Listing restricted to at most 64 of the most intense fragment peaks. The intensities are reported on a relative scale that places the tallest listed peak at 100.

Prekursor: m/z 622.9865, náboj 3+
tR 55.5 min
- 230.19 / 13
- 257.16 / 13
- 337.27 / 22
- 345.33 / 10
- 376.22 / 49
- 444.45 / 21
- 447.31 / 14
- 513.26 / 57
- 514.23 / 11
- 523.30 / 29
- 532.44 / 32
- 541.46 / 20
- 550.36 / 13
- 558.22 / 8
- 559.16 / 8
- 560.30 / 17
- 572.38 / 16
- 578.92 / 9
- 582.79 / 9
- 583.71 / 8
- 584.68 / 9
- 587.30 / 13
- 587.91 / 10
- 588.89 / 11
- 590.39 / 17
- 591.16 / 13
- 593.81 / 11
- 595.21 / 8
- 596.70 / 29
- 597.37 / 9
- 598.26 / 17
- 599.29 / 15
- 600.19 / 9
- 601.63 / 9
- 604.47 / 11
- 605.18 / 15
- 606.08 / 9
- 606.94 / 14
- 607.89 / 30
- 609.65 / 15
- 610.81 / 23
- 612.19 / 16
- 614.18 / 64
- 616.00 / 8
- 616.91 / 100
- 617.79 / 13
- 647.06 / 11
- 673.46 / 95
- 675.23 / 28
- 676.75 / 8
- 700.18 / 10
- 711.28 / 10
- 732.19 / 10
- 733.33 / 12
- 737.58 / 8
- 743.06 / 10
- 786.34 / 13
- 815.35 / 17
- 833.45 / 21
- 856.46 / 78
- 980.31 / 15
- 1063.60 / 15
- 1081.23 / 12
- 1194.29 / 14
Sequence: [TMT6plex]-SNEDGTFTIC[Carbamidomethyl]HK[TMT6plex]
Reliability: 0.99
Chemical formula: C74[13C]8H129N19[15N]2O26S; Calculated mass: 1865.9347 Da; Intensity explained: 43%; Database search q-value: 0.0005; Observed mass: 1865.938 Da; Order taken from the database: S1-E3
Fragment annotation: {"y1 +K[TMT6plex]": 376.22, "y2 +H": 513.26, "y3 +C[Carbamidomethyl]": 673.46, "y3++": 337.27, "y4 +I": 786.34, "y5++ +T": 444.45, "y8++ +GTF": 596.70, "b3 +[TMT6plex]-SNE": 560.30, "b4 +D": 675.23, "b5 +G": 732.19, "b6 +T": 833.45, "b7 +F": 980.31, "b8++ +T": 541.46, "b8-H2O++ or a3": 532.44, "precursor-H2O+++": 616.91, "y2 iso1": 514.23}

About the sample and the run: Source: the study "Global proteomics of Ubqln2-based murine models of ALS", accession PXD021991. Organisms in this study: Homo sapiens and Mus musculus. Recorded for this sample: material: hippocampus; tmt channels: Ubqln2 knockout and wild type littermates mixed; method: TMT10-plex SPS-MS3, Orbitrap Fusion; fraction: 4. The sample was digested using trypsin. These are CID spectra. Fragment m/z values are accurate only to about 0.5.